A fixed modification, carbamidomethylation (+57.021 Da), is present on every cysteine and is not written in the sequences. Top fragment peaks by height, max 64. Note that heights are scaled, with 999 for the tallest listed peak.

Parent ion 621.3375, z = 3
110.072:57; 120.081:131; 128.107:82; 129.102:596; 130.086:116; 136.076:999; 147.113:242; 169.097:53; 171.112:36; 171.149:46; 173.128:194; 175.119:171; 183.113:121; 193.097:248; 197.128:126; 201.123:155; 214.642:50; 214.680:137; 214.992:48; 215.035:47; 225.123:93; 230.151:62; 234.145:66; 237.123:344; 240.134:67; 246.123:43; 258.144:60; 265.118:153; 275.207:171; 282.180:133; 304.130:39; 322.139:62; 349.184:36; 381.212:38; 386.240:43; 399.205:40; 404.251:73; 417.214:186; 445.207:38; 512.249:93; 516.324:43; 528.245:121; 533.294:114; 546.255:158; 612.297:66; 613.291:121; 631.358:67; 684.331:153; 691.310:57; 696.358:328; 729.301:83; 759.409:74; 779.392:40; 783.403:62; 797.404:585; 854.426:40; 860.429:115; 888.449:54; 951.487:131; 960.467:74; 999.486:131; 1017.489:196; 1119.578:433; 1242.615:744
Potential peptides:
1. VTVVDTKPAPAVATYSSR: 0.99
PTMs: none
Calculated monoisotopic mass: 1860.9945 Da
Error: -2.1 ppm
Explained intensity: 31%
Measured neutral mass: 1860.991 Da
Order not fixed by the main ion series: V1-T2, V3-K7, P8-A9
Ion assignments: 136.076 (immonium Y); 173.128 (a2); 175.119 (y1); 183.113 (b2-H2O); 201.123 (b2); 240.134 (internal-APA); 282.180 (b3-H2O); 349.184 (y3); 512.249 (y4); 613.291 (y5); 684.331 (y6); 783.403 (y7); 854.426 (y8); 951.487 (y9); 1119.578 (y11)

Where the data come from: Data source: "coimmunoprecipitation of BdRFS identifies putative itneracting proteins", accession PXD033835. Species sampled: Brachypodium distachyon. Recorded for this sample: material: leaf; health: healthy; extract: co-immunoprecipitation eluate, in-gel trypsin digest. The protein sample was treated with trypsin for digestion. The instrument used was Q Exactive HF. These are deconvoluted peaks, so an ion of higher charge, the precursor included, can appear at its 1+ m/z.